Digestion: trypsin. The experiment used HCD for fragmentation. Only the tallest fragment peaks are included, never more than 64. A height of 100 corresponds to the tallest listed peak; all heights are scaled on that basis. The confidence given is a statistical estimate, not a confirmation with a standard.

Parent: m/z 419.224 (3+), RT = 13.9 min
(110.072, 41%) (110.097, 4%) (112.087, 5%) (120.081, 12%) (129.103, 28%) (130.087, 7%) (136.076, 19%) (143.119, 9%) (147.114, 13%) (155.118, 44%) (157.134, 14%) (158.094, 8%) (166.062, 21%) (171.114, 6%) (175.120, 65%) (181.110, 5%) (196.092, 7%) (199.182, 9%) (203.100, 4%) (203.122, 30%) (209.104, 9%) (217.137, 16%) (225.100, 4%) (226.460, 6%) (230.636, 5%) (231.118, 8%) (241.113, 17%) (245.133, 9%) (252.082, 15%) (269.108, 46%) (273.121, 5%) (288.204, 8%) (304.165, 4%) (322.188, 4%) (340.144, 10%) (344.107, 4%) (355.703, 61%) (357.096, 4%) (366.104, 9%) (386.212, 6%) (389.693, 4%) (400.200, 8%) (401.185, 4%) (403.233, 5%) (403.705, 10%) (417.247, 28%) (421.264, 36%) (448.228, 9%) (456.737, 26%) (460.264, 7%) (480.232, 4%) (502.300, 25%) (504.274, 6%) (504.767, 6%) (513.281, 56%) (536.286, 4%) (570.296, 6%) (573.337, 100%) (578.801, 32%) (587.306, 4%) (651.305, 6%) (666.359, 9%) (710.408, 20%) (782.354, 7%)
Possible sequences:
- VMILSHDRER [almost certain]
Calculated mass: 1254.6503 Da
Intensity explained: 32%
Backbone bonds with an ion: 7 of 9
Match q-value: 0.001
Order not shown by the fragments: S5-D7
Matched peaks: y1 175.120; y2 304.165; y3 460.264; y3(2+) 230.636; y6(2+) 400.200; y7(2+) 456.737; y8(2+) 513.281; y9(2+) 578.801; b2 231.118; y1-NH3 158.094; y6-NH3 782.354; y7-NH3(2+) 448.228; y8-H2O(2+) 504.274; y8-NH3(2+) 504.767; a2 203.122; imm(H) 110.072; imm(R-NH3) 112.087